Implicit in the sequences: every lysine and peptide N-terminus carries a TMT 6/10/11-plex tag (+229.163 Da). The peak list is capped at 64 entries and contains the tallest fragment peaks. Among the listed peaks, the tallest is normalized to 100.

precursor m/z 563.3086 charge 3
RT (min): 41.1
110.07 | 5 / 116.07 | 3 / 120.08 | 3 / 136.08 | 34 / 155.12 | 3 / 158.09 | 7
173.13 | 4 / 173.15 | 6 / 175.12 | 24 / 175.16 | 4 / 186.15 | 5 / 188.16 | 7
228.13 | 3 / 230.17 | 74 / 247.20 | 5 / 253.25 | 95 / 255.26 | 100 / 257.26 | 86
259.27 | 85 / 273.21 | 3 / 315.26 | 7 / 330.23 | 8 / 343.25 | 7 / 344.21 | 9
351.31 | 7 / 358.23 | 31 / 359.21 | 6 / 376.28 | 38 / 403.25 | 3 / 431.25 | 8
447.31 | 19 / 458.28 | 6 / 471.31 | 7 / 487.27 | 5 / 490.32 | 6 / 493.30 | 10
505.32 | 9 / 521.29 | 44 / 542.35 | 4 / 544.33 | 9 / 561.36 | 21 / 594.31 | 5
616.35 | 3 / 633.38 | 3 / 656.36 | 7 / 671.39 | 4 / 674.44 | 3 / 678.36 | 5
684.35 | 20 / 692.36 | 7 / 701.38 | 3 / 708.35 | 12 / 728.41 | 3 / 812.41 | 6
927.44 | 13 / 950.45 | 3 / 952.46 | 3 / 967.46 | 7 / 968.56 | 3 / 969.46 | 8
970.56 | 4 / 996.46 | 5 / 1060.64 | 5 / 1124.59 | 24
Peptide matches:
* QYYQDSLNAK 99%
Theoretical neutral mass: 1686.8983 Da
Precursor error: +3.4 ppm
Matched intensity: 35%
Bond coverage: 9 of 9
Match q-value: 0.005
Source protein: Serine protease eda2 (KIW84_042964, A0A9D4XE43)
Protein positions: 151-160
Order taken from the database: none
Fragment assignments:
immonium Y: 136.08
intact tag: 230.17
a1: 330.23
b1: 358.23
y1: 376.28
y2: 447.31
a2: 493.30
b2: 521.29
y3-NH3: 544.33
y3: 561.36
a3: 656.36
y4: 674.44
b3: 684.35
b4: 812.41
b5: 927.44
b6-H2O: 996.46
Probable second peptide in the scan: IQAEGTNLQEK (3+), giving b2 471.31, y2 505.32, b3 542.35, y3 633.38, b4 671.39, b5 728.41

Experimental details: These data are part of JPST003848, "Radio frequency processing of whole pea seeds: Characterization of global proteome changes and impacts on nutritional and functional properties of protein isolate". organism=Lathyrus oleraceus subsp. oleraceus. Yellow pea seeds were treated with radio frequency processing and the protein isolate was analysed by TMT-labelled global proteomics. Runs are fractions of two TMT plexes; the mixed conditions are labelled within each run. Experimental condition: material: seed protein isolate. Proteolysis: trypsin. Mass spectrometer: Q Exactive.